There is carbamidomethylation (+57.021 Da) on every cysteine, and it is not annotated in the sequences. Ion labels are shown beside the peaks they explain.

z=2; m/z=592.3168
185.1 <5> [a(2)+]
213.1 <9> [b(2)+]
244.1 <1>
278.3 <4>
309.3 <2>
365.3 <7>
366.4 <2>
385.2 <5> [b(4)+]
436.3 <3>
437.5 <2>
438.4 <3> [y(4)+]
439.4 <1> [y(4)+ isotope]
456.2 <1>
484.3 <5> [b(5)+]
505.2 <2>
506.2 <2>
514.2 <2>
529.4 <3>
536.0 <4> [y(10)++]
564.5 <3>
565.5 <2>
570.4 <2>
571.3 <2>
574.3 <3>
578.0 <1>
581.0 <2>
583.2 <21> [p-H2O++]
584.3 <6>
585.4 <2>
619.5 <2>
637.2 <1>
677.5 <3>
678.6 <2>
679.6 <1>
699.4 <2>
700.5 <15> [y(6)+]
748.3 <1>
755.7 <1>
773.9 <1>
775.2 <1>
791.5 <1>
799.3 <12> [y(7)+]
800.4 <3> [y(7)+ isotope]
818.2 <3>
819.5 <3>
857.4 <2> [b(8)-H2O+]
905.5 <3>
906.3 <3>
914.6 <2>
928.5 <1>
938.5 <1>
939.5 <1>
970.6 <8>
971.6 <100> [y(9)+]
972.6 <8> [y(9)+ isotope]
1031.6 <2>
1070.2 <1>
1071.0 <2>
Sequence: LVGDVDFEGVK(+6.02) - very high, 99%
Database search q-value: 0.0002
Protein: Bifunctional methylenetetrahydrofolate dehydrogenase/cyclohydrolase, mitochondrial (Mthfd2, P18155)
Position in protein: 289-299
Precursor neutral mass: 1182.619 Da
Residues the ladder does not order: G3-D4, D6-F7, E8-K11

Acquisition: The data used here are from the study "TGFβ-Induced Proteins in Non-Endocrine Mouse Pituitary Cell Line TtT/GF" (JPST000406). This sample is of Mus musculus origin. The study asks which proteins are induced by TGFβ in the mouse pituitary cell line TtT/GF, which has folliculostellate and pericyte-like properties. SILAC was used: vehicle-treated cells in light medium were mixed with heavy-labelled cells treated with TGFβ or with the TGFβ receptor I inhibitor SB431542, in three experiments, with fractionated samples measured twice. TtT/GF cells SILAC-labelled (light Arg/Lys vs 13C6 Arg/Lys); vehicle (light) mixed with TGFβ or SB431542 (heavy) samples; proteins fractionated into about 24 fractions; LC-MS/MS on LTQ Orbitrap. Sample details: strain: TtT/GF; material: cultured cells; silac mix: vehicle (light) and TGFβ (heavy); fraction: fraction 2. For digestion, trypsin was used. The instrument in this experiment was LTQ Orbitrap. Fragment tolerance: 0.5 m/z.